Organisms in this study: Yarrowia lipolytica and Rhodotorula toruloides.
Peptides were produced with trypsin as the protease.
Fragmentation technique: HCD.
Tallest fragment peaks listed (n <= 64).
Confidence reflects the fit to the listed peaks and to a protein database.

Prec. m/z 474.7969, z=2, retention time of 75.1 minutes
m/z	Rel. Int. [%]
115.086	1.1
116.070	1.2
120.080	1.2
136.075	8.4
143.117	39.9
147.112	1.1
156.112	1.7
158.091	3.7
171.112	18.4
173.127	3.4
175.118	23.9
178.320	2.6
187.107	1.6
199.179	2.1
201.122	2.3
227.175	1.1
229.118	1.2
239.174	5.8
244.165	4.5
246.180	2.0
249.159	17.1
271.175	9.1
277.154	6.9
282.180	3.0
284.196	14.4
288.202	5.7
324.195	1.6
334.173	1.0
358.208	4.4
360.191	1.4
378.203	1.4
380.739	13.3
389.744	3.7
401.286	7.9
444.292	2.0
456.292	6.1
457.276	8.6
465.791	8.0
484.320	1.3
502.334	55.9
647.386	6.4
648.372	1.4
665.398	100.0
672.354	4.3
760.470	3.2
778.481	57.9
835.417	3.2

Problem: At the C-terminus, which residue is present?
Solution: That is arginine (R).

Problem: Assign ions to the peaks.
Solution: 175.118 (y1); 288.202 (y2); 401.286 (y3); 502.334 (y4); 665.398 (y5); 778.481 (y6); 389.744 (y6²⁺); 171.112 (b2); 284.196 (b3); 158.091 (y1-NH3); 271.175 (y2-NH3); 484.320 (y4-H2O); 647.386 (y5-H2O); 648.372 (y5-NH3); 324.195 (y5-H2O²⁺); 760.470 (y6-H2O); 380.739 (y6-H2O²⁺); 143.117 (a2); 465.791 (prec-H2O²⁺); 199.179 (int LL-CO); 227.175 (int LL); 249.159 (int LY-CO); 277.154 (int LY); 360.191 (int LYT-H2O); 378.203 (int LYT); 136.075 (Imm-Y)

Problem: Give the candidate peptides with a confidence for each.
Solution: GLLYTLLR
Confidence in the match: secure

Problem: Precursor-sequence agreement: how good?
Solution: Calculated m/z: 474.7975; error: -1.2 ppm.

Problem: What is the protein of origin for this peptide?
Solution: BY PROTMAP: gi|342321222|gb|EGU13157.1| Nucleoporin [Rhodotorula glutinis ATCC 204091] (FGENESH: predicted gene_12.65, A0A0K3CK19, Rhodotorula toruloides), residues 856 to 863 (shared; other genes: 3).